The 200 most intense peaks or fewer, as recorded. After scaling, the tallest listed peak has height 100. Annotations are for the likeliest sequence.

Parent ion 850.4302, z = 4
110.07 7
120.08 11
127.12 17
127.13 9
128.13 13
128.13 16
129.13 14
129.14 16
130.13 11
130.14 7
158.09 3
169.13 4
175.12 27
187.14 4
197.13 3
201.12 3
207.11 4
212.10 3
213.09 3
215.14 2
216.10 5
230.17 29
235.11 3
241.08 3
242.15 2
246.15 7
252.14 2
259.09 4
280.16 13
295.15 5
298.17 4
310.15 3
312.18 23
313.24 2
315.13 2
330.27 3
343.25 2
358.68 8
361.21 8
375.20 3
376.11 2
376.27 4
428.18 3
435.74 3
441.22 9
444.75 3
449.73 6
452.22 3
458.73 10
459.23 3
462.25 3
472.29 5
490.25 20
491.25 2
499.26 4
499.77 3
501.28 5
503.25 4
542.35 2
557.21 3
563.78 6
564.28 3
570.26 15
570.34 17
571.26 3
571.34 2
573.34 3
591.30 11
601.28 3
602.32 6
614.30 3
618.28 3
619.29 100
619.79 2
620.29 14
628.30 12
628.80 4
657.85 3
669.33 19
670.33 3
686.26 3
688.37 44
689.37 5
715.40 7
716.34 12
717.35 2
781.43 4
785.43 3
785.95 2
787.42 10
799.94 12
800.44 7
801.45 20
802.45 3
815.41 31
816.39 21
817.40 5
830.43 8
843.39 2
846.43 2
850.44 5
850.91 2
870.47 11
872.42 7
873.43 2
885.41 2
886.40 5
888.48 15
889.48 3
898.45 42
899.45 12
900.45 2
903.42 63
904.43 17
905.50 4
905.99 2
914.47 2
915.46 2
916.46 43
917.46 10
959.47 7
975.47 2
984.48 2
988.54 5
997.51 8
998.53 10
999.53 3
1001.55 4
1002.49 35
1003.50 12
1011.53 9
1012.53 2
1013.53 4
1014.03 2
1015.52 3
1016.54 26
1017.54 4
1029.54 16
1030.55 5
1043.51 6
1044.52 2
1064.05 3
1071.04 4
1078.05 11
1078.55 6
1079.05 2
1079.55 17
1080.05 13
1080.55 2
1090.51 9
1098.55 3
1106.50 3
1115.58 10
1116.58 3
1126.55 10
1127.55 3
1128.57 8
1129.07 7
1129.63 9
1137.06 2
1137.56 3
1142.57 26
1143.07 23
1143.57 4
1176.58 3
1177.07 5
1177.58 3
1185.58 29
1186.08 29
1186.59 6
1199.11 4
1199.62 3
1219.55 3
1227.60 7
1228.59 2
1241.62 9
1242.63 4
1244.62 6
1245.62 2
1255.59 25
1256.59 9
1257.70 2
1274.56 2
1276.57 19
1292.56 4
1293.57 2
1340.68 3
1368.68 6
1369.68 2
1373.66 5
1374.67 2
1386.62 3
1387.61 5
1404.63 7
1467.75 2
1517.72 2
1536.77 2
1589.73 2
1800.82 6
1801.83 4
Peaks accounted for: y1 175.12, y2 312.18, y3 441.22, y4 570.26, y5 669.33, y6 816.39, y7 903.42, y7²⁺ 452.22, y8 1002.49, y9 1115.58, y10 1244.62, y11 1373.66, y13 1589.73, y15 1800.82, y16²⁺ 1079.55, y17²⁺ 1137.06, y18²⁺ 1185.58, b1 361.21, b2 490.25, b3 619.29, b4 716.34, b5 815.41, b6 916.46, b7 1029.54, b9 1241.62, b10²⁺ 799.94, b14²⁺ 1013.53, b15²⁺ 1078.05, b16²⁺ 1142.57, b17²⁺ 1199.11, y1-NH3 158.09, y2-NH3 295.15, y7-H2O 885.41, y7-NH3 886.40, y8-H2O 984.48, y9-NH3 1098.55, y10-NH3 1227.60, y10-NH3²⁺ 614.30, y14-H2O²⁺ 843.39, y16-NH3²⁺ 1071.04, y18-H2O²⁺ 1176.58, b3-H2O 601.28, b6-H2O 898.45, b7-H2O 1011.53, a2 462.25, a3 591.30, a5 787.42, a7 1001.55, int PV-CO 169.13, int TI-CO 187.14, int PV 197.13, int VT 201.12, int SF-CO 207.11, int PN 212.10, int PD 213.09, int TI 215.14, int SF 235.11, int EE-H2O 241.08, int EE 259.09, int PVT-H2O 280.16, int PVT 298.17, int PNSE 428.18, int PNSEE 557.21, int PDK[TMT6plex] 570.34, int PNSEEE 686.26, int PDK[TMT6plex]PN 781.43, imm. H 110.07, imm. F 120.08, cleaved tag 230.17, reporter 127.12, reporter 127.13, reporter 128.13, reporter 128.13, reporter 129.13, reporter 129.14, reporter 130.13, reporter 130.14, b2 13C 491.25, y4 13C 571.26, int PDK[TMT6plex] 13C 571.34, b3 13C 620.29, y5 13C 670.33, b4 13C 717.35, b10²⁺ 13C 800.44, y6 13C 817.40, b6-H2O 13C 899.45, b6-H2O 13C2 900.45, y7 13C 904.43, b6 13C 917.46, y8 13C 1003.50, b7-H2O 13C 1012.53, b14²⁺ 13C 1014.03, b7 13C 1030.55, b15²⁺ 13C 1078.55, b15²⁺ 13C2 1079.05, y16²⁺ 13C 1080.05, y16²⁺ 13C2 1080.55, y9 13C 1116.58, y17²⁺ 13C 1137.56, b16²⁺ 13C 1143.07, b16²⁺ 13C2 1143.57, y18-H2O²⁺ 13C 1177.07, y18-H2O²⁺ 13C2 1177.58, y18²⁺ 13C 1186.08, y18²⁺ 13C2 1186.59, b17²⁺ 13C 1199.62, y10-NH3 13C 1228.59, b9 13C 1242.63, y10 13C 1245.62, y11 13C 1374.67, y15 13C 1801.83
Ranking: {"[TMT6plex]-MEEPVTIPDK[TMT6plex]PNSEEEIVSFVEEHR": 0.99}
Monoisotopic mass: 3397.7117 Da | Bond coverage: 22 of 24 | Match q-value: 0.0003 | Neutral mass: 3397.692 Da | Residues whose order the peaks leave open: P11-N12, S13-E14

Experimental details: For digestion, trypsin was used. Precursor fragmentation: HCD.